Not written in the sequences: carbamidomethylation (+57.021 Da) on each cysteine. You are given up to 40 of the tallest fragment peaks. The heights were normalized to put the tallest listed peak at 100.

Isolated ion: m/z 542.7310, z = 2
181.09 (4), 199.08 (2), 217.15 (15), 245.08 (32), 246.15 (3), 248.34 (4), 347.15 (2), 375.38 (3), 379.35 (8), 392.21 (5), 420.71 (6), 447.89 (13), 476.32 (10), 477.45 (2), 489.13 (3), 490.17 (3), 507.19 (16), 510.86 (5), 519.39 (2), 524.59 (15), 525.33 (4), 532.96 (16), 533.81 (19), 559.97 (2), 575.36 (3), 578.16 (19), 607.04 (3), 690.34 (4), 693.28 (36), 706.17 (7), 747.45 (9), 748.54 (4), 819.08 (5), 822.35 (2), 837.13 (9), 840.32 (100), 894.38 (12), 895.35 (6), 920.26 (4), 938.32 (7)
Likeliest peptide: DEFDAQMTK - almost certain, 99%
Molecular formula: C45H69N11O18S
Monoisotopic mass: 1083.4543 Da
Mass error: -6.3 ppm
Cleavages seen: 5 of 8
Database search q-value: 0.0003
Protein: Thioredoxin H1 (TRXH, Q0D840)
Position in protein: 15-23
Order not shown by the fragments: D1-E2, D4-Q6
Assigned peaks: 248.34 [y2]; 379.35 [y3]; 693.28 [y6]; 347.15 [y6++]; 840.32 [y7]; 420.71 [y7++]; 245.08 [b2]; 392.21 [b3]; 706.17 [b6]; 837.13 [b7]; 938.32 [b8]; 822.35 [y7-H2O]; 476.32 [y8-H2O++]; 920.26 [b8-H2O]; 217.15 [a2]; 507.19 [y4 or b4]; 578.16 [y5 or b5]; 533.81 [precursor-H2O++]

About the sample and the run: The sample was obtained from Oryza sativa. Protein cleavage by trypsin. Run on LTQ Orbitrap. Low-resolution MS/MS; allow 0.5 m/z on fragment masses.